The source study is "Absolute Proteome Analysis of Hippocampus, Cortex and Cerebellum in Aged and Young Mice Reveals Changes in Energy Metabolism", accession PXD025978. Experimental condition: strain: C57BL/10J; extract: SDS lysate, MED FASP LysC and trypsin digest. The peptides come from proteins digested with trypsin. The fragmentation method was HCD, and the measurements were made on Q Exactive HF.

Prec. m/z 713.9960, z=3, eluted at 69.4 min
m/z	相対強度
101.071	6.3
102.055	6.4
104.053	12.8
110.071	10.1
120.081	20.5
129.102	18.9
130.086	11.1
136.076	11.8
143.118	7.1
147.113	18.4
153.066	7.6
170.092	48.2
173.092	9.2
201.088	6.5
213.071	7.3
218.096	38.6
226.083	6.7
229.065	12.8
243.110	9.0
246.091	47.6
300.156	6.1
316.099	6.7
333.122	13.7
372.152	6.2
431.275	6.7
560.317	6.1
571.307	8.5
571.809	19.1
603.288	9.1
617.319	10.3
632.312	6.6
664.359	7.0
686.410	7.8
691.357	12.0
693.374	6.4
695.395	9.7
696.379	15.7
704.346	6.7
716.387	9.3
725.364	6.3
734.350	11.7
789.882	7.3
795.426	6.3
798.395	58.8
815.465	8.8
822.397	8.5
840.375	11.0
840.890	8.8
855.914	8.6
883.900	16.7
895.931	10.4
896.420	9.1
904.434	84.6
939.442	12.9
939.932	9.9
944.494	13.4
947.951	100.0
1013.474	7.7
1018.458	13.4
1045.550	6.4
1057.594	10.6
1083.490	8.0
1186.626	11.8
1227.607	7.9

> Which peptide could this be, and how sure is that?
NMSPDLRQDFNMMEQRK
Confidence: 0.99
Not ruled out: -

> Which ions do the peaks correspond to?
immonium Q	101.071
immonium E	102.055
immonium M	104.053
immonium F	120.081
y_1-H2O+	129.102
y_1-NH3+	130.086
y_1+	147.113
a_2+	218.096
b_2-NH3+	229.065
b_2+	246.091
b_3-NH3+	316.099
b_3+	333.122
y_3+	431.275
y_4+	560.317
y_14+++	603.288
y_5+	691.357
internal PDLRQD	725.364
y_12-NH3++	789.882
y_12++	798.395
y_6+	822.397
y_13++	855.914
y_14++	904.434
y_15-NH3++	939.442
y_15++	947.951
y_16++	1013.474
Likely co-fragmented peptide: NQELEVVWQQR, 2+, precursor 714.87. Ions: b_2+ 243.110, b_3+ 372.152, y_4+ 617.319, y_5+ 716.387, y_7+ 944.494, y_9+ 1186.626